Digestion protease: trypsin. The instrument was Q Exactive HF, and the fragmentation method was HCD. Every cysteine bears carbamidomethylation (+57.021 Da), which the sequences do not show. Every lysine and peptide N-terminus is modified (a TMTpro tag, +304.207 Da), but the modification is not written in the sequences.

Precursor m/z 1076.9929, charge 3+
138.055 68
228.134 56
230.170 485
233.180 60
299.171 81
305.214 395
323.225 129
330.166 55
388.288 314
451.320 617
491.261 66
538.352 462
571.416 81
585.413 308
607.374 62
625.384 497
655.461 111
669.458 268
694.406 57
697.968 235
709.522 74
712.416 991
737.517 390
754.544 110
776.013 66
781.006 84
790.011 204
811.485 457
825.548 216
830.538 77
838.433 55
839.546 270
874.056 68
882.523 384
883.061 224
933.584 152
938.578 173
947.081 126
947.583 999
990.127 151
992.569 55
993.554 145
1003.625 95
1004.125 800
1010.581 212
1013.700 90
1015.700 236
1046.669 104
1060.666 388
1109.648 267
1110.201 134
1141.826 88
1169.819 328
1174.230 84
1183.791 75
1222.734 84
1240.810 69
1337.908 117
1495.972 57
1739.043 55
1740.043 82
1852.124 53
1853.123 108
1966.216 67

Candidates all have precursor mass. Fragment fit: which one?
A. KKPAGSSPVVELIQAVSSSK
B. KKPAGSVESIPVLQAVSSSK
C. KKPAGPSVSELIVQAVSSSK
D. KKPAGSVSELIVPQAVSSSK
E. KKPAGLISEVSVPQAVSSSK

It is C, KKPAGPSVSELIVQAVSSSK. Ion types: b and y; matched: 16 for A, 17 for B, 23 for C, 15 for D and 15 for E.

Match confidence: 0.99
Marked peaks: 947.583 is b10^2, 712.416 is y4, 1004.125 is b11^2, 451.320 is y1, 625.384 is y3, 538.352 is y2, 811.485 is y5, 305.214 is tag ion, 737.517 is b1, 1060.666 is b12^2, 882.523 is y6, 1169.819 is b2, 585.413 is b2^2, 839.546 is b8^2, 669.458 is b4^2, 1109.648 is y8, 697.968 is b5^2, 883.061 is b9^2, 1010.581 is y7, 790.011 is b7^2, 938.578 is b10-18^2, 993.554 is y7-17, 1110.201 is b13^2, 1337.908 is b4, 1141.826 is a2, 1174.230 is b14^2, 781.006 is b7-18^2, 1222.734 is y9, 299.171 is internal-VQA, 830.538 is b8-18^2, 709.522 is a1, 874.056 is b9-18^2, 607.374 is y3-18, 694.406 is y4-18, 228.134 is internal-VQ, 992.569 is y7-18, 330.166 is internal-SEL